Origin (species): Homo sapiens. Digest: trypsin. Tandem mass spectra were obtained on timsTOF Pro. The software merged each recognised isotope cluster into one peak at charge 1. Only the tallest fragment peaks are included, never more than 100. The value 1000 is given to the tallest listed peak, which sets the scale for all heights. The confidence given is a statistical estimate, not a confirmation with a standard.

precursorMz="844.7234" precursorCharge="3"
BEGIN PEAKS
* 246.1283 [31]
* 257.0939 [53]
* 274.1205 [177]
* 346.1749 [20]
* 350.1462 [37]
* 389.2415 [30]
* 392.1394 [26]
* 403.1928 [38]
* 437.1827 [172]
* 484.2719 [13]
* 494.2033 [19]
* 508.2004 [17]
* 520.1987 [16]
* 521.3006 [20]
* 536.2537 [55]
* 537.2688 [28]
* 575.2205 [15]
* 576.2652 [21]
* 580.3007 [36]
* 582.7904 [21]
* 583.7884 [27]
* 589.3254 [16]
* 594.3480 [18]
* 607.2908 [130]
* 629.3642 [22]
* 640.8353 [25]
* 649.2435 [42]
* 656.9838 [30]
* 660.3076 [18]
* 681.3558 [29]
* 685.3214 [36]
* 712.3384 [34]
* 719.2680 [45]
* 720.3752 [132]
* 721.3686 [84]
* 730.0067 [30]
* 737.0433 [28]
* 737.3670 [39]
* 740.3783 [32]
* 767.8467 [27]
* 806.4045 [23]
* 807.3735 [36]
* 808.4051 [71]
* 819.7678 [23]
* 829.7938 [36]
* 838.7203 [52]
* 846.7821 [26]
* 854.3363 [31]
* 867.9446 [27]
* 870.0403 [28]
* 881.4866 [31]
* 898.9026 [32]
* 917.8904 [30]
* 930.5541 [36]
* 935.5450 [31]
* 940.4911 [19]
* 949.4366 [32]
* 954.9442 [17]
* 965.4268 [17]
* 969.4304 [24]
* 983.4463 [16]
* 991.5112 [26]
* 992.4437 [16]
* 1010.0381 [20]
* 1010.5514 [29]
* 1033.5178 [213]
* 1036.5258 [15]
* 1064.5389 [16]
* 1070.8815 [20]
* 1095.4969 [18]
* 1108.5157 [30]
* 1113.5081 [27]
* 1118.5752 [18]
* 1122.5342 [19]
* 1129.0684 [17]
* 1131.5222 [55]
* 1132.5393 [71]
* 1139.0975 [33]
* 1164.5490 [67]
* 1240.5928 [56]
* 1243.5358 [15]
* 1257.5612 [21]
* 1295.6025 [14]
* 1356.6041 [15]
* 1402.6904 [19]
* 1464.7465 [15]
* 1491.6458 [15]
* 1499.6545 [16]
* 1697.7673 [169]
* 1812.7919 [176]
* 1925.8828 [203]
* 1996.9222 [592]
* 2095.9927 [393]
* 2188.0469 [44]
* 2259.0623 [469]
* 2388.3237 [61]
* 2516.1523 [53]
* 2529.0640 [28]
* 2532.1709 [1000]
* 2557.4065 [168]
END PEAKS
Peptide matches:
1) LC(+57.02)YVALDFEQEMAT(-18.01)AASSSSLEK | high
PTMs: carbamidomethylation on C2 and dehydration on T14
Calculated monoisotopic mass: 2531.1560 Da
Error: -3.0 ppm
Cleavages seen: 11 of 22
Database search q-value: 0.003
Observed mass: 2531.148 Da
Stretches of unproven order: L1-C2, F8-E11, A13-A15, L21-K23
Fragment ions:
- 2532.1709: prec
- 1996.9222: y19
- 2259.0623: y21
- 2095.9927: y20
- 1033.5178: y11
- 1925.8828: y18
- 274.1205: b2
- 1812.7919: y17
- 437.1827: b3
- 1697.7673: y16
- 720.3752: b6
- 607.2908: b5
- 808.4051: y8
- 1164.5490: y12
- 536.2537: b4
- 838.7203: prec-18^3
- 737.3670: y7
- 246.1283: a2
- 389.2415: y3
- 494.2033: int. C(+57.02)YVA
- 1499.6545: b12